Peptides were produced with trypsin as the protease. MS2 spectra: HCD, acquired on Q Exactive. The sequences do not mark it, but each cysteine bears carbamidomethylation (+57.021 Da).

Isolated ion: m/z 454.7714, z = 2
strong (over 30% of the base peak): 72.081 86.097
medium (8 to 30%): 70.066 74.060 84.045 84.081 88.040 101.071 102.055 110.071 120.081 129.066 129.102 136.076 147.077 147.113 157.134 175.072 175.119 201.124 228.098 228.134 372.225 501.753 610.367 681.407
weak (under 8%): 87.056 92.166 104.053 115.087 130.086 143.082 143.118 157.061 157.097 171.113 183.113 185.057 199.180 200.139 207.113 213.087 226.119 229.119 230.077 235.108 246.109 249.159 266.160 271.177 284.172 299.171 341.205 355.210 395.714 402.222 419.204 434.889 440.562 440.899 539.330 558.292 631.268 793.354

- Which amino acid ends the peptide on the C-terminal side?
  Lysine (K).

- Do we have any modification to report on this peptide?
  No.

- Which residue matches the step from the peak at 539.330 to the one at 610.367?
  Here the gap is 71.037, a match for alanine (A) with its residue mass of 71.037.

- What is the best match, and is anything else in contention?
  AGVAAALAHK (very strong)

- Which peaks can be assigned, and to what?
  y1+ at 147.11, y2+ at 284.17, y3+ at 355.21, y5+ at 539.33, y6+ at 610.37, y7+ at 681.41, y7++ at 341.21, b2+ at 129.07, b3+ at 228.13, b4+ at 299.17, y1-H2O+ at 129.10, y1-NH3+ at 130.09, y2-H2O+ at 266.16, a2+ at 101.07, a3+ at 200.14, a4+ at 271.18, int(AA-CO) at 115.09, int(AA) at 143.08, int(VA-CO) at 143.12, int(GV) at 157.10, int(VA) at 171.11, imm V at 72.08, imm K-NH3 at 84.08, imm L/I at 86.10, imm H at 110.07

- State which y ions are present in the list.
  y1, y2, y3, y5, y6 and y7.

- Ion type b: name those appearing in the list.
  b2, b3 and b4.

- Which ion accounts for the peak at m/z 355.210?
  m/z 355.210 is labelled y3+, which refers to the last 3 residues (AHK), charge 1+.